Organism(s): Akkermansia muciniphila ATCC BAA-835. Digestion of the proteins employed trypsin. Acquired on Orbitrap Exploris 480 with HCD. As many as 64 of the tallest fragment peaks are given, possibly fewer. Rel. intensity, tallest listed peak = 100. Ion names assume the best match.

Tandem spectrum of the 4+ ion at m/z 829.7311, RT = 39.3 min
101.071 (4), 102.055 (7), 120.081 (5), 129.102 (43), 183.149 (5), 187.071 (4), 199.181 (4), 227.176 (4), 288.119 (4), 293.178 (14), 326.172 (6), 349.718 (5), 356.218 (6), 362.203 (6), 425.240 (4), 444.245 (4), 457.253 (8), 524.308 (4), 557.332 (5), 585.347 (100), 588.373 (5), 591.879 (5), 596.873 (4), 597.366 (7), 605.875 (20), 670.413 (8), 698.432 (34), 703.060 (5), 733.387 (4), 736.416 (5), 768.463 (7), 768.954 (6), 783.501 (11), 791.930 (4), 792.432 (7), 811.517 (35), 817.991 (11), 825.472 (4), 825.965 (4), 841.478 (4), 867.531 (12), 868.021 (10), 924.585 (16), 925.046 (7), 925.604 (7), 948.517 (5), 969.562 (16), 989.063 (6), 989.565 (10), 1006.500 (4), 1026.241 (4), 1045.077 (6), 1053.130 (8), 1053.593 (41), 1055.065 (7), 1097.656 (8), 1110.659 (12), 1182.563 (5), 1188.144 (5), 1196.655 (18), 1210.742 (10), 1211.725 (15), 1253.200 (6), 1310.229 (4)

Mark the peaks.
585.347: y5, 293.178: y5++, 698.432: y6 +I, 349.718: y6++, 811.517: y7 +I, 924.585: y8 +I, 1110.659: y10 +GE, 1211.725: y11 +T, 791.930: y14++ +NEQ, 841.478: y15++ +V, 948.517: y17++ +DV, 1053.593: y19++ +PL, 444.245: b4, 557.332: b5 +I, 670.413: b6 +L, 783.501: b7 +L, 969.562: b9 +GE, 1097.656: b10 +K, 1210.742: b11 +I, 605.875: b11++, 768.463: b14++ +PLD, 817.991: b15++ +V, 867.531: b16++ +V, 989.063: b18++ +NE, 1196.655: b22++, 1253.200: b23++ +I, 129.102: y1-H2O, 1045.077: y19-NH3++, 596.873: b11-H2O++, 597.366: b11-NH3++, 1188.144: b22-NH3++, 825.472: precursor-NH3++++, 187.071: int(GE), 199.181: int(IL-CO), 227.176: int(IL), 288.119: int(TGE), 326.172: int(PLD), 356.218: int(EII), 425.240: int(PLDV), 524.308: int(PLDVV), 101.071: imm Q, 102.055: imm E, 792.432: y14++ isotope, 989.565: b18++ isotope

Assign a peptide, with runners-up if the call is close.
KLSDILLGEKIPLDVVNEQTGEIIIPANRK
Probability: 0.99
Not ruled out: none close

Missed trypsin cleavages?
3 found, after K1, K10 and R29.

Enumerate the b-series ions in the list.
b4, b5, b6, b7, b9, b10, b11, b14, b15, b16, b18, b22 and b23.

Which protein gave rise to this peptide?
DNA-directed RNA polymerase subunit beta (rpoB, B2UQY2), residues 925 to 954.